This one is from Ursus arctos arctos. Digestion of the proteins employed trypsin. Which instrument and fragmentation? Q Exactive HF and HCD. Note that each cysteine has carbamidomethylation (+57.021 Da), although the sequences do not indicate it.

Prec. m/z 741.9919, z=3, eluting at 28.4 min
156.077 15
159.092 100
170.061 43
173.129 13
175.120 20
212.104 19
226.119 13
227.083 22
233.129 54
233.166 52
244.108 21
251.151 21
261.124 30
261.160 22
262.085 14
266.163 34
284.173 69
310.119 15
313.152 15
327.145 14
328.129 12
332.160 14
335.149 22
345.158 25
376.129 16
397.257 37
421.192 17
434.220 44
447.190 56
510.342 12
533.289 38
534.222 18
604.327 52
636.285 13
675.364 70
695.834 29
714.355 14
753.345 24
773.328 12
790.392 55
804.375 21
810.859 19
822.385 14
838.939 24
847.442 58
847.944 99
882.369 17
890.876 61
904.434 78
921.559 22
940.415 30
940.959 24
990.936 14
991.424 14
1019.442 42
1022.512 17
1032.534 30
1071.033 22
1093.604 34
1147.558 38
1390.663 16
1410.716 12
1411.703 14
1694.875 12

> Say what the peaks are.
y1 = 175.120, y2 = 335.149, y3 = 434.220, y4 = 533.289, y5 = 604.327, y6 = 675.364, y7 = 790.392, y8 = 904.434, y9 = 1032.534, y10 = 1147.558, y12 = 1390.663, y12(2+) = 695.834, y13(2+) = 753.345, y14(2+) = 810.859, y15(2+) = 890.876, y16(2+) = 940.415, y17(2+) = 990.936, y18(2+) = 1019.442, b2 = 244.108, b3 = 345.158, y15-NH3(2+) = 882.369, b3-H2O = 327.145, Imm-W = 159.092

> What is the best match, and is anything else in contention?
WGTVCDDGWDKNDAAVVCR (confident, 99%)

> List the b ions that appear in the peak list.
b2 and b3.

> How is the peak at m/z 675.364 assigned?
You are looking at y6 at m/z 675.364, which corresponds to the last 6 residues (AAVVCR), charge 1+.